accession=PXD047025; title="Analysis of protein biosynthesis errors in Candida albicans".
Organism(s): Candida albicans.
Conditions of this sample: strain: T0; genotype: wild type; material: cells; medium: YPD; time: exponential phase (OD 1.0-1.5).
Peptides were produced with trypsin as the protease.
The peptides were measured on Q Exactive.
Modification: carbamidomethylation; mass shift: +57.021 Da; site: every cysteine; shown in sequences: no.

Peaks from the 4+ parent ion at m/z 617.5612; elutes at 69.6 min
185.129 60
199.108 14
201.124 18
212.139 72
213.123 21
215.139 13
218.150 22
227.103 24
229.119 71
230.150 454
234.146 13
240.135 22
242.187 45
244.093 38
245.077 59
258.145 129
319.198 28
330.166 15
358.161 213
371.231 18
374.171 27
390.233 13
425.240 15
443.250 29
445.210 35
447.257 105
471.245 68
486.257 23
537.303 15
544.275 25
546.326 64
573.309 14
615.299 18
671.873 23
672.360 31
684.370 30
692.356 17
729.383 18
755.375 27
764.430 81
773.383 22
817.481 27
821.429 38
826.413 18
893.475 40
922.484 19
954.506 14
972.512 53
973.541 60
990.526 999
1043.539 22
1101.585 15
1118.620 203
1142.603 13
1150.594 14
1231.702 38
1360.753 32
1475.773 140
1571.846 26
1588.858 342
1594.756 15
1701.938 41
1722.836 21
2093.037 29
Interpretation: DQLQLFKDNSQDLTHFGFVSK, good
Modified residues: none
Formula: C111H167N29O35
Calculated monoisotopic mass: 2466.2179 Da
Cleavages seen: 9 of 20
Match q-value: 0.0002
Protein match: Uncharacterized protein (CAALFM_C202310WA, A0A1D8PGJ9)
Residues: 85-105
Measured neutral mass: 2466.216 Da
Residues whose order the peaks leave open: D1-Q2, L3-F6, D8-Q11, D12-L13, G17-V19, S20-K21
What each peak is:
- 234.146: y(2)+
- 244.093: b(2)+
- 537.303: y(5)+
- 684.370: y(6)+
- 773.383: b(13)++
- 821.429: y(7)+
- 922.484: y(8)+
- 1150.594: y(10)+
- 1594.756: y(14)+
- 1722.836: y(15)+
- 2093.037: y(18)-H2O+